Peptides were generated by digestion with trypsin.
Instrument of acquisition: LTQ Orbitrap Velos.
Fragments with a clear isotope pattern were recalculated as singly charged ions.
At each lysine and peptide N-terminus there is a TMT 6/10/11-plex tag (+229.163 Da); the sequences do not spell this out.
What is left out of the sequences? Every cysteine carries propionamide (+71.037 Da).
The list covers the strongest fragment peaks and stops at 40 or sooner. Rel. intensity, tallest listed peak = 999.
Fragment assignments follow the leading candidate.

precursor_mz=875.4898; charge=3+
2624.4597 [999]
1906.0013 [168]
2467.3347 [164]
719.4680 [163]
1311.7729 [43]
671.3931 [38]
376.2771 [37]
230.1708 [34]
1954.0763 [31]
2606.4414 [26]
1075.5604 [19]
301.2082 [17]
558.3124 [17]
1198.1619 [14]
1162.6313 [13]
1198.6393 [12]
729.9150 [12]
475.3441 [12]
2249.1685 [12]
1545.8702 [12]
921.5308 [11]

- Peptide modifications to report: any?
  No, nothing to report.

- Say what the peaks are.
  376.2771 (y1), 475.3441 (y2), 719.4680 (y4), 921.5308 (y6), 1954.0763 (y14), 1162.6313 (y17^2), 301.2082 (b1), 558.3124 (b3), 671.3931 (b4), 1311.7729 (b8), 729.9150 (b9^2), 1545.8702 (b10), 1906.0013 (b14), 1075.5604 (b16^2), 2249.1685 (b17), 2624.4597 (prec), 230.1708 (tag ion)

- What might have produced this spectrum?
  AQELPAKDFSGTSDPFVK (firm)

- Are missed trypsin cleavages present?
  Number missed: 1, directly after K7.

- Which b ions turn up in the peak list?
  b1, b3, b4, b8, b9, b10, b14, b16 and b17.